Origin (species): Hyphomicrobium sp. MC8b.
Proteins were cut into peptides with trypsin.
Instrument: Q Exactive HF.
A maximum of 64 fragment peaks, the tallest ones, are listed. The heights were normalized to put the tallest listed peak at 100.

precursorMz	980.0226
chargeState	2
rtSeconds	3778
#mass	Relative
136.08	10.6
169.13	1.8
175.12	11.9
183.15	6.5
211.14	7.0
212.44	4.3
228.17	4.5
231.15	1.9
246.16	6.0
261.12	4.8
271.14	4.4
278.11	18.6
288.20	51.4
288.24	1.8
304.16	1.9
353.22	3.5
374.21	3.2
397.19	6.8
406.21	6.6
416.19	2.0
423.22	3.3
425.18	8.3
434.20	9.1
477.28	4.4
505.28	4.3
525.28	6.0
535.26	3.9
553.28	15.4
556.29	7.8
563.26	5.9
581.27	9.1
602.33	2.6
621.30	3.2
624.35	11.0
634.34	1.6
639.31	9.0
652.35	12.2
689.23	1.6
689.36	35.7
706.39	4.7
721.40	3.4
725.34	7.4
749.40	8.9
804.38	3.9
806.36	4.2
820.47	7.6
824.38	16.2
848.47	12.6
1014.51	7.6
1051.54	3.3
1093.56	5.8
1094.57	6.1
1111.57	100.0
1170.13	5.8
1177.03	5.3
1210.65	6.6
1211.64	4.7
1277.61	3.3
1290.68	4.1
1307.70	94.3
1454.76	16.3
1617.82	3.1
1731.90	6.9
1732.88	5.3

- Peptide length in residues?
  18 residues.

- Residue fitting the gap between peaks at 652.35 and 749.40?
  Between the peaks lies a gap of 97.05, matching proline (P), for which the residue mass is 97.05.

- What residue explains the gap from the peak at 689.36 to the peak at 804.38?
  The residue mass of aspartate (D) is 115.03, which matches the gap of 115.02.

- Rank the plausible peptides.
  VKGGYFPVPPIDSAQDIR [99%]

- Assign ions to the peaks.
  1111.57 y(10); 1307.70 y(12); 288.20 y(2); 689.36 y(6); 278.11 internal-GGY; 1454.76 y(13); 848.47 b(8); 652.35 b(6); 175.12 y(1); 624.35 a(6); 136.08 immonium Y; 749.40 b(7); 425.18 internal-GGYF; 556.29 y(10)^2+; 820.47 a(8); 211.14 b(2)-NH3; 1210.65 y(11); 406.21 internal-KGGY; 1094.57 y(10)-H2O M+1; 1093.56 y(10)-H2O; 228.17 b(2); 477.28 a(5); 505.28 b(5); 1290.68 y(12)-NH3; 804.38 y(7); 721.40 a(7); 423.22 internal-PPID; 1617.82 y(14); 634.34 b(6)-H2O

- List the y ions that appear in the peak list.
  y1, y2, y6, y7, y10, y11, y12, y13 and y14.

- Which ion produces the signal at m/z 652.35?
  The peak at m/z 652.35 is assigned to b(6), which represents the first 6 residues (VKGGYF), charge 1+.

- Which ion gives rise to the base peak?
  The peak at m/z 1111.57 belongs to y(10), i.e. the last 10 residues (PPIDSAQDIR), charge 1+.

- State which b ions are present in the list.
  b2, b5, b6, b7 and b8.